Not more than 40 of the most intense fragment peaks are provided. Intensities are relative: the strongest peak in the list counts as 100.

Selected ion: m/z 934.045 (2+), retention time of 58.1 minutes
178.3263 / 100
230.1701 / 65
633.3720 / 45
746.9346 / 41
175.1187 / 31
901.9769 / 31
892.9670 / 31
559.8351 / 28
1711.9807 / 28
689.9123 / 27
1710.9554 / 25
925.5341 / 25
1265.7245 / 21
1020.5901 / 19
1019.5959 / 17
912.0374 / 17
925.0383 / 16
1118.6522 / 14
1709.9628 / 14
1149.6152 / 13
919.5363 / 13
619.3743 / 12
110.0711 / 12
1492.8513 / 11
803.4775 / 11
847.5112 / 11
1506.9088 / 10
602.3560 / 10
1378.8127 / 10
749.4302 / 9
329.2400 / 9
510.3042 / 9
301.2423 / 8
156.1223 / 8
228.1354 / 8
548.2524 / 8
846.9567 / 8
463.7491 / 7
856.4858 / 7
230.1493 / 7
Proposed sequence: [TMT6plex]-MK[TMT6plex]ETAVFINISR
P(correct): 99%
Elemental formula: C78[13C]8H145N19[15N]2O22S
Share of listed intensity explained: 57%
Bond coverage: 11 of 11
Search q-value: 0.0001
Protein match: Glyoxylate reductase/hydroxypyruvate reductase (GRHPR, Q9UBQ7)
Residues: 234-245
Order not fixed by the main ion series: none
Peak identities:
178.3263 / 100 ?
230.1701 / 65 cleaved tag
633.3720 / 45 b7^2
746.9346 / 41 b9^2
175.1187 / 31 y1
901.9769 / 31 ?
892.9670 / 31 ?
559.8351 / 28 b6^2
1711.9807 / 28 ?
689.9123 / 27 b8^2
1710.9554 / 25 ?
925.5341 / 25 precursor-NH3^2
1265.7245 / 21 b7
1020.5901 / 19 y9
1019.5959 / 17 b5
912.0374 / 17 ?
925.0383 / 16 precursor-H2O^2
1118.6522 / 14 b6
1709.9628 / 14 ?
1149.6152 / 13 y10
919.5363 / 13 y8
619.3743 / 12 ?
110.0711 / 12 ?
1492.8513 / 11 b9
803.4775 / 11 b10^2
847.5112 / 11 b3
1506.9088 / 10 y11
602.3560 / 10 y5
1378.8127 / 10 b8
749.4302 / 9 y6
329.2400 / 9 ?
510.3042 / 9 ?
301.2423 / 8 ?
156.1223 / 8 ?
228.1354 / 8 int. IN
548.2524 / 8 ?
846.9567 / 8 ?
463.7491 / 7 ?
856.4858 / 7 ?
230.1493 / 7 ?

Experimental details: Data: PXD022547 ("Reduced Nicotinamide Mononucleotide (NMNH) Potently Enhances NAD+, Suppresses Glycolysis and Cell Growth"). Derived from Homo sapiens. Enzymatic digestion was performed using trypsin. The mass spectrometer used was Orbitrap Fusion Lumos, with HCD as the fragmentation method.